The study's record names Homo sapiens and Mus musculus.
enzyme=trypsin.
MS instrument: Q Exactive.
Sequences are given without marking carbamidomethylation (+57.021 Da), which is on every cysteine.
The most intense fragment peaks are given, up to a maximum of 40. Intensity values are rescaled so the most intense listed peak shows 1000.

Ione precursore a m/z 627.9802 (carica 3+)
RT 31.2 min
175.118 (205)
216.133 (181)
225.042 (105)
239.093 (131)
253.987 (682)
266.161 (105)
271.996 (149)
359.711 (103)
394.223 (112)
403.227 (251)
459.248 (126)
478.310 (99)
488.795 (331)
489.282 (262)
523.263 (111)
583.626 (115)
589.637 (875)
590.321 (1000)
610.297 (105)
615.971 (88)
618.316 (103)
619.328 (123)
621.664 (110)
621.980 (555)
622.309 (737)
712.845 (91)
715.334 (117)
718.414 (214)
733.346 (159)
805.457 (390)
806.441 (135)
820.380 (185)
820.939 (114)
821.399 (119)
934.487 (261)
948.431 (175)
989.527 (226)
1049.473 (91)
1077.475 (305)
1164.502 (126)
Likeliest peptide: DSRVSTSSQESKTTNVR, secure, 99%
Modifications: none; Formula: C73H128N26O32; Calculated mass: 1880.9188 Da; Error: -0.0 ppm; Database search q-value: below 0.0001; From protein: Zinc finger CCCH domain-containing protein 14 (ZC3H14, Q6PJT7); Position in protein: 128-144; Taxon: Homo sapiens; Measured neutral mass: 1880.919 Da
Identified fragments:
175.118 (205) = y1
216.133 (181) = int SK
225.042 (105) = ?
239.093 (131) = ?
253.987 (682) = ?
266.161 (105) = ?
271.996 (149) = ?
359.711 (103) = y6 2+
394.223 (112) = y7-H2O 2+
403.227 (251) = y7 2+
459.248 (126) = ?
478.310 (99) = ?
488.795 (331) = ?
489.282 (262) = ?
523.263 (111) = y9-NH3 2+
583.626 (115) = ?
589.637 (875) = y16 3+
590.321 (1000) = y5
610.297 (105) = y11-NH3 2+
615.971 (88) = ?
618.316 (103) = ?
619.328 (123) = ?
621.664 (110) = ?
621.980 (555) = ?
622.309 (737) = ?
712.845 (91) = y13 2+
715.334 (117) = b7-H2O
718.414 (214) = y6
733.346 (159) = b7
805.457 (390) = ?
806.441 (135) = ?
820.380 (185) = b8
820.939 (114) = ?
821.399 (119) = ?
934.487 (261) = y8
948.431 (175) = b9
989.527 (226) = ?
1049.473 (91) = a10
1077.475 (305) = b10
1164.502 (126) = b11